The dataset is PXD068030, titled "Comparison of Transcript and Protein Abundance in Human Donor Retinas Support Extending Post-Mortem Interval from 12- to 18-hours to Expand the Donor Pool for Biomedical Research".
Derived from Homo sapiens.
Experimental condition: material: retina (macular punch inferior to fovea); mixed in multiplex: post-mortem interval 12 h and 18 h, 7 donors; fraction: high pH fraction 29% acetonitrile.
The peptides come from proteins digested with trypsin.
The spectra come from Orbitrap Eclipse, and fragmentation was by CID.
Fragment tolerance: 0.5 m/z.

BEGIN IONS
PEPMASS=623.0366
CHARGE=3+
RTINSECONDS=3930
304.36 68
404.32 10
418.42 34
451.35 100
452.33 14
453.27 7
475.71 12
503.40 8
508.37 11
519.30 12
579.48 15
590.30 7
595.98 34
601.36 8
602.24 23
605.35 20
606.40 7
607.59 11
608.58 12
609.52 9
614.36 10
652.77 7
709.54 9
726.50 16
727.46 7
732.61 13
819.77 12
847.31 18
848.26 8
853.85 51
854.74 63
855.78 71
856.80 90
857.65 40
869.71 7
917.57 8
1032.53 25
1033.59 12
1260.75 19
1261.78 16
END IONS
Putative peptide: [TMTpro]-VVWVEDLDK[TMTpro]R
Confidence: 98%
Molecular formula: C73[13C]14H141N17[15N]4O23 | Calculated mass: 1866.0860 Da | Error: +1.0 ppm | Cleavages seen: 6 of 9 | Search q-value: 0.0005 | Protein match: ATP-dependent RNA helicase DDX3Y (DDX3Y, O15523) | Protein positions: 417-426 | Taxon: Homo sapiens | Stretches of unproven order: W3-E5, L7-D8
Labelled peaks: 607.59 [y2]; 304.36 [y2^2+]; 418.42 [y4^2+]; 475.71 [y5^2+]; 732.61 [y9^2+]; 404.32 [b1]; 503.40 [b2]; 917.57 [b5]; 1032.53 [b6]; 1260.75 [b8]; 847.31 [b9^2+]; 1033.59 [b6 13C]; 1261.78 [b8 13C]